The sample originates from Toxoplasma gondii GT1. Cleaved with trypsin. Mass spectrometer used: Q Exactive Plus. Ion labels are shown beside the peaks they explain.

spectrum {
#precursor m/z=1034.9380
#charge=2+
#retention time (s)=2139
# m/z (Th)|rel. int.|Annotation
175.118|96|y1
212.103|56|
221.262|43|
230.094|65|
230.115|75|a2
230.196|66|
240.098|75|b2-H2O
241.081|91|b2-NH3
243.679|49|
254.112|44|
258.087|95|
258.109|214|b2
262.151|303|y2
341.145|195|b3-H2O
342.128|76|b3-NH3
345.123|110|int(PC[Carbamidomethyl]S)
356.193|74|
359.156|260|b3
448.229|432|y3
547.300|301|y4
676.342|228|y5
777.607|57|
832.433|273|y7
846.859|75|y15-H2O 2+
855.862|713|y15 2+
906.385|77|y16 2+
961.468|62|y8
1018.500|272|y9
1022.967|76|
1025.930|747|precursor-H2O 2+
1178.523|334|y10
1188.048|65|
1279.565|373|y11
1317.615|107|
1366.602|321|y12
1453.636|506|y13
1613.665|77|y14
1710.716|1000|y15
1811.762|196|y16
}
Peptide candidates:
  QETPC[Carbamidomethyl]SSTC[Carbamidomethyl]GEGVEVWSR (prob. 0.99)
PTMs: carbamidomethylation on C5 and carbamidomethylation on C9; Formula: C83H129N25O33S2; Intensity explained: 90%; Cleavages seen: 15 of 17; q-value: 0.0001; Source protein: Tsp1 domain TSP12 (Precursor),related protein (TGGT1_279420, S7UHN0); Position in protein: 617-634; Species: Toxoplasma gondii